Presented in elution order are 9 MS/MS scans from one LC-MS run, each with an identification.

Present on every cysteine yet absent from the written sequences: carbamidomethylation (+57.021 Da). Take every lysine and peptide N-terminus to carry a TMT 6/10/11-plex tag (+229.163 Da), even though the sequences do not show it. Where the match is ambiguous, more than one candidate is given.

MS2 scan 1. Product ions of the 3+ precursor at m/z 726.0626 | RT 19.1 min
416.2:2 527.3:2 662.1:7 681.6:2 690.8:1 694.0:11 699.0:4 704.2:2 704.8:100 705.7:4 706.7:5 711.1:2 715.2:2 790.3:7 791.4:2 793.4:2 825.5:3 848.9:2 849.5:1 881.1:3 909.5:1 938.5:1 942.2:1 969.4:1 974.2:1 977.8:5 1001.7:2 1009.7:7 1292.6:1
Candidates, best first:
1) ADGAMDAGNM[Oxidation]LKPALAR (0.85)
Modifications: oxidation on M10; Chemical formula: C86[13C]8H160N24[15N]2O28S2; Mass error: +5.2 ppm; Intensity explained: 15%
Identified fragments: 694.0 is y(11) 2+ | 881.1 is y(15) 2+ | 416.2 is b(2) | 790.3 is b(6) | 825.5 is b(12) 2+ | 791.4 is b(6) isotope

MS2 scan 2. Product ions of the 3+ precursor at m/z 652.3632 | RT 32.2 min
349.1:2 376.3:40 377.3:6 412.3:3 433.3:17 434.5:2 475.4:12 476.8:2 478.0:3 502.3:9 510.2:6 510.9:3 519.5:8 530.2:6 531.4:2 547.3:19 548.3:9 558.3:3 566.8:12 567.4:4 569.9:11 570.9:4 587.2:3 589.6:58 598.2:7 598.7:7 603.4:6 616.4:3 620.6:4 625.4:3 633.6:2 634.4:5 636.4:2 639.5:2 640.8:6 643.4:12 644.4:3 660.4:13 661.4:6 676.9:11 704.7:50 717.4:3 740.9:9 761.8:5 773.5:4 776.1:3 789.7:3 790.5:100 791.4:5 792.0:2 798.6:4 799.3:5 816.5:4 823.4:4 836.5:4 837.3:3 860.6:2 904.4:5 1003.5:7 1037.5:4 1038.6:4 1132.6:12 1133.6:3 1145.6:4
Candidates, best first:
1) NLTSQMVEYGQVK (0.99)
Modifications: only the fixed ones; Chemical formula: C80[13C]8H145N19[15N]2O26S; Mass error: +4.0 ppm; Intensity explained: 47%
Identified fragments: 376.3 is y(1) | 475.4 is y(2) | 603.4 is y(3) | 660.4 is y(4) | 476.8 is y(6) 2+ | 558.3 is b(3) | 773.5 is b(5) | 904.4 is b(6) | 1003.5 is b(7) | 502.3 is b(7) 2+ | 1132.6 is b(8) | 566.8 is b(8) 2+ | 676.9 is b(10) 2+ | 790.5 is b(12) 2+ | 643.4 is y(4)-NH3 | 740.9 is b(11) 2+ or y(11)-H2O 2+ | 377.3 is y(1) isotope | 644.4 is y(4)-NH3 isotope | 661.4 is y(4) isotope | 1133.6 is b(8) isotope

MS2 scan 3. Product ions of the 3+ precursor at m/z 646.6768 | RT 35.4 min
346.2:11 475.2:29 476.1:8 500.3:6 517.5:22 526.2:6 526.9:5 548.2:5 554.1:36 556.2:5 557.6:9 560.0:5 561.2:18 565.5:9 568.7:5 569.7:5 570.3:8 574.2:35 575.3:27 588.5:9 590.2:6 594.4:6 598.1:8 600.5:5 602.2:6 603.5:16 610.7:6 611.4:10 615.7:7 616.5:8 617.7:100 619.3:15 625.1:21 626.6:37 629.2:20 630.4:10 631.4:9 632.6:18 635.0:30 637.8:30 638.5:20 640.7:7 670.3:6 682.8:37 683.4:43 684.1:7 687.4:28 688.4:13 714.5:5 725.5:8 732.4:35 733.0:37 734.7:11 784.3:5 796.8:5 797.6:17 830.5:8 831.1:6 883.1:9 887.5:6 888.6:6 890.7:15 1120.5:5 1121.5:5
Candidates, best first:
1) TQFTGDTASLLVENGR (0.90)
Modifications: only the fixed ones; Chemical formula: C80[13C]4H137N22[15N]O29; Mass error: +1.5 ppm; Intensity explained: 41%
Identified fragments: 346.2 is y(3) | 475.2 is y(4) | 574.2 is y(5) | 687.4 is y(6) | 887.5 is y(8) | 616.5 is y(12) 2+ | 526.2 is b(8) 2+ | 626.6 is b(10) 2+ | 683.4 is b(11) 2+ | 732.4 is b(12) 2+ | 796.8 is b(13) 2+ | 670.3 is y(6)-NH3 | 517.5 is b(8)-H2O 2+ | 1120.5 is b(9)-H2O | 617.7 is b(10)-H2O 2+ | 476.1 is y(4) isotope | 688.4 is y(6) isotope

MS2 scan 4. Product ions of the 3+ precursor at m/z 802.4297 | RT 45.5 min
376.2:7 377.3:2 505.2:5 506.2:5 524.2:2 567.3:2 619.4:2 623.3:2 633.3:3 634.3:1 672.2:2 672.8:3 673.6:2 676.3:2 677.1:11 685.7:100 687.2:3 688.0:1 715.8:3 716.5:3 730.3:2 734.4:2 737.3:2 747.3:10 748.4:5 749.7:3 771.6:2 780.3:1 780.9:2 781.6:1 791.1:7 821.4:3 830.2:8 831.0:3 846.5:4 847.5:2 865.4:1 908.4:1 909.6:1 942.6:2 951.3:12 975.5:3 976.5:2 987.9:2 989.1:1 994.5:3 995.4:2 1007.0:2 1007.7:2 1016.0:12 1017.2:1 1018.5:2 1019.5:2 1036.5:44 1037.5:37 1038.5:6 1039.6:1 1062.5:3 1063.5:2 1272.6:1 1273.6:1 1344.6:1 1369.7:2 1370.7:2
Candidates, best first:
1) EFIDSSQPPLSEVNQEK (0.99)
Modifications: only the fixed ones; Chemical formula: C100[13C]8H171N23[15N]2O36; Mass error: +6.0 ppm; Intensity explained: 81%
Identified fragments: 376.2 is y(1) | 505.2 is y(2) | 633.3 is y(3) | 747.3 is y(4) | 846.5 is y(5) | 975.5 is y(6) | 1062.5 is y(7) | 1272.6 is y(9) | 1369.7 is y(10) | 685.7 is y(10) 2+ | 749.7 is y(11) 2+ | 506.2 is b(2) | 821.4 is b(5) | 1036.5 is b(7) | 672.2 is b(10) 2+ | 715.8 is b(11) 2+ | 830.2 is b(13) 2+ | 951.3 is b(15) 2+ | 1016.0 is b(16) 2+ | 676.3 is y(10)-H2O 2+ | 677.1 is y(10)-NH3 2+ | 1018.5 is b(7)-H2O | 377.3 is y(1) isotope | 634.3 is y(3) isotope | 748.4 is y(4) isotope | 847.5 is y(5) isotope | 976.5 is y(6) isotope | 1037.5 is b(7) isotope | 1063.5 is y(7) isotope | 1273.6 is y(9) isotope | 1370.7 is y(10) isotope

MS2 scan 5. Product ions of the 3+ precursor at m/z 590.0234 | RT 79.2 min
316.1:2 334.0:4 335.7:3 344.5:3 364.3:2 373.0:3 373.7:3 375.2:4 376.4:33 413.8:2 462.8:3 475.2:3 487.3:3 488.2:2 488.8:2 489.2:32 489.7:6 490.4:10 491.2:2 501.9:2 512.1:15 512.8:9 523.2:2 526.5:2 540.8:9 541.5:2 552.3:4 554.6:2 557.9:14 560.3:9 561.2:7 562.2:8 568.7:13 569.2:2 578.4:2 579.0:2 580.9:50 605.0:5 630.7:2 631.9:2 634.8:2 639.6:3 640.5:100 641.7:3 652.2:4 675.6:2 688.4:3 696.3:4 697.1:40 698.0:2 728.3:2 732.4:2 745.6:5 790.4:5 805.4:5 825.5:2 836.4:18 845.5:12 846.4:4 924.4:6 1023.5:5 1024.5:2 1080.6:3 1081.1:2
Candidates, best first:
1) IMTSYVVGQALK (0.99)
Modifications: only the fixed ones; Chemical formula: C75[13C]8H140N16[15N]2O21S; Mass error: +6.4 ppm; Intensity explained: 52%
Identified fragments: 376.4 is y(1) | 489.2 is y(2) | 560.3 is y(3) | 688.4 is y(4) | 745.6 is y(5) | 924.4 is b(6) | 462.8 is b(6) 2+ | 1023.5 is b(7) | 512.1 is b(7) 2+ | 1080.6 is b(8) | 540.8 is b(8) 2+ | 640.5 is b(10) 2+ | 697.1 is b(11) 2+ | 728.3 is y(5)-NH3 | 1024.5 is b(7) isotope

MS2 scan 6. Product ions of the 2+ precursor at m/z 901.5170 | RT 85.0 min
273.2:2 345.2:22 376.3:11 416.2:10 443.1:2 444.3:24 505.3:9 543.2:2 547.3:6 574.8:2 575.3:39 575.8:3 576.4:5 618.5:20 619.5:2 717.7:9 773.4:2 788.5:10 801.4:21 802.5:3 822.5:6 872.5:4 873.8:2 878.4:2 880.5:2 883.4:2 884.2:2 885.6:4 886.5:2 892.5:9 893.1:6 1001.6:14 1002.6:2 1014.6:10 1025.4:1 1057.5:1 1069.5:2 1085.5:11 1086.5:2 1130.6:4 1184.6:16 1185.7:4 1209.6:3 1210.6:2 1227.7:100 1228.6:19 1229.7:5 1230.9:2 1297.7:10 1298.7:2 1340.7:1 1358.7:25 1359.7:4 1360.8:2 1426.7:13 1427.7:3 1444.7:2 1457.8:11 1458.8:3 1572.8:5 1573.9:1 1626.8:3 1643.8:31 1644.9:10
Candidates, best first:
1) DVMPEVNAVLEK (0.99)
Modifications: only the fixed ones; Chemical formula: C74[13C]8H138N16[15N]2O24S; Mass error: +7.4 ppm; Intensity explained: 81%
Identified fragments: 376.3 is y(1) | 505.3 is y(2) | 618.5 is y(3) | 717.7 is y(4) | 788.5 is y(5) | 1001.6 is y(7) | 1130.6 is y(8) | 1227.7 is y(9) | 1358.7 is y(10) | 1457.8 is y(11) | 345.2 is b(1) | 444.3 is b(2) | 575.3 is b(3) | 801.4 is b(5) | 1014.6 is b(7) | 1085.5 is b(8) | 1184.6 is b(9) | 1297.7 is b(10) | 1426.7 is b(11) | 885.6 is y(6)-NH3 | 1209.6 is y(9)-H2O | 416.2 is a(2) | 547.3 is a(3) | 872.5 is a(6) | 892.5 is p-H2O 2+ | 619.5 is y(3) isotope | 802.5 is b(5) isotope | 886.5 is y(6)-NH3 isotope | 1002.6 is y(7) isotope | 1086.5 is b(8) isotope | 1185.7 is b(9) isotope | 1228.6 is y(9) isotope | 1298.7 is b(10) isotope | 1359.7 is y(10) isotope | 1427.7 is b(11) isotope | 1458.8 is y(11) isotope

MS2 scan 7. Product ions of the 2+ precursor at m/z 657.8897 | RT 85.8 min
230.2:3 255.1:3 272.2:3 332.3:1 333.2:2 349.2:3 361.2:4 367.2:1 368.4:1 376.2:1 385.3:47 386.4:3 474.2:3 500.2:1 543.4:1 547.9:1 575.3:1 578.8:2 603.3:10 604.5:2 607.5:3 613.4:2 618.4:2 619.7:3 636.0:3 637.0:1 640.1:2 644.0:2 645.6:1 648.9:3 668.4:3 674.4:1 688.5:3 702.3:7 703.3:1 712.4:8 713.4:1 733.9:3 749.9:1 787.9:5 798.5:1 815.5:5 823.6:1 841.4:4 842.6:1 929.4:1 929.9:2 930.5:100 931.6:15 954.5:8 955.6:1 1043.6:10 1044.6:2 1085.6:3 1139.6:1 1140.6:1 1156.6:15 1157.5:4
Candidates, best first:
1) MLEVLDIPR (0.99)
Modifications: only the fixed ones; Chemical formula: C56[13C]4H104N13[15N]O16S; Mass error: +5.2 ppm; Intensity explained: 74%
Identified fragments: 272.2 is y(2) | 385.3 is y(3) | 613.4 is y(5) | 712.4 is y(6) | 841.4 is y(7) | 954.5 is y(8) | 361.2 is b(1) | 474.2 is b(2) | 603.3 is b(3) | 702.3 is b(4) | 815.5 is b(5) | 930.5 is b(6) | 1043.6 is b(7) | 255.1 is y(2)-NH3 | 648.9 is p-H2O 2+ | 386.4 is y(3) isotope | 604.5 is b(3) isotope | 703.3 is b(4) isotope | 713.4 is y(6) isotope | 842.6 is y(7) isotope | 931.6 is b(6) isotope | 955.6 is y(8) isotope | 1044.6 is b(7) isotope

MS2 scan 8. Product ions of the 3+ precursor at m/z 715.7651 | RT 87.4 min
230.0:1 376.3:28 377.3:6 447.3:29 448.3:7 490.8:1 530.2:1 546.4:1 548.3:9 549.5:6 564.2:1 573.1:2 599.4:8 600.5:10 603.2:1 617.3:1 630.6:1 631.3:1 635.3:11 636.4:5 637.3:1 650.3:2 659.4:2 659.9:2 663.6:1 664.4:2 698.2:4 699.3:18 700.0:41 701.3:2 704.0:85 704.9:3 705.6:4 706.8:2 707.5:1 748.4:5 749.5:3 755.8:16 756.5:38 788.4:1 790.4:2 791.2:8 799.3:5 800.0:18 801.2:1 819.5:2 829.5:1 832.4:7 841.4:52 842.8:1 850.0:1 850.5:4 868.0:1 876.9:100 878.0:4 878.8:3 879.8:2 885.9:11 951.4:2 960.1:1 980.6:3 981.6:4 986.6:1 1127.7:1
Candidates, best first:
1) IQELPGIFAQALSTAK (0.90)
Modifications: only the fixed ones; Chemical formula: C93[13C]8H167N21[15N]2O27; Mass error: +5.8 ppm; Intensity explained: 35%
Identified fragments: 376.3 is y(1) | 447.3 is y(2) | 548.3 is y(3) | 635.3 is y(4) | 748.4 is y(5) | 819.5 is y(6) | 980.6 is b(7) | 699.3 is b(11) 2+ | 755.8 is b(12) 2+ | 799.3 is b(13) 2+ | 885.9 is b(15) 2+ | 659.4 is y(11)-H2O 2+ | 790.4 is b(13)-H2O 2+ | 841.4 is b(14)-H2O 2+ or b(14)-NH3 2+ | 377.3 is y(1) isotope | 448.3 is y(2) isotope | 636.4 is y(4) isotope

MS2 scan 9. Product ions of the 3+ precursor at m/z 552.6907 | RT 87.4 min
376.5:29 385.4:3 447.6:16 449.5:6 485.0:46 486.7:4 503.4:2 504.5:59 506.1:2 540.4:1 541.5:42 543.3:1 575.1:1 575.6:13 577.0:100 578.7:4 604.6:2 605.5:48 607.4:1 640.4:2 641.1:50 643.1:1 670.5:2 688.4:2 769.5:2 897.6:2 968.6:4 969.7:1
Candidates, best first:
1) IDVIVQALAGAK (0.99)
Modifications: only the fixed ones; Chemical formula: C70[13C]8H136N16[15N]2O20; Mass error: +7.0 ppm; Intensity explained: 94%
Identified fragments: 376.5 is y(1) | 447.6 is y(2) | 504.5 is y(3) | 575.6 is y(4) | 385.4 is b(5) 2+ | 897.6 is b(6) | 449.5 is b(6) 2+ | 968.6 is b(7) | 485.0 is b(7) 2+ | 541.5 is b(8) 2+ | 577.0 is b(9) 2+ | 605.5 is b(10) 2+ | 641.1 is b(11) 2+ | 969.7 is b(7) isotope

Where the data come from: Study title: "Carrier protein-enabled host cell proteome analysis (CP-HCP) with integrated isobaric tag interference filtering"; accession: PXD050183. Organism: Escherichia coli. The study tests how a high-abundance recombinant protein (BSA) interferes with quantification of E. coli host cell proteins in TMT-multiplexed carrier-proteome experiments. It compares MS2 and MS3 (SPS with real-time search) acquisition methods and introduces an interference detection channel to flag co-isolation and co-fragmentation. Sample details: strain: DH5-alpha; material: cell lysate digest; medium: LB broth. The digestion used trypsin. Spectra were recorded on Orbitrap Fusion using CID fragmentation. Fragment tolerance: 0.5 m/z.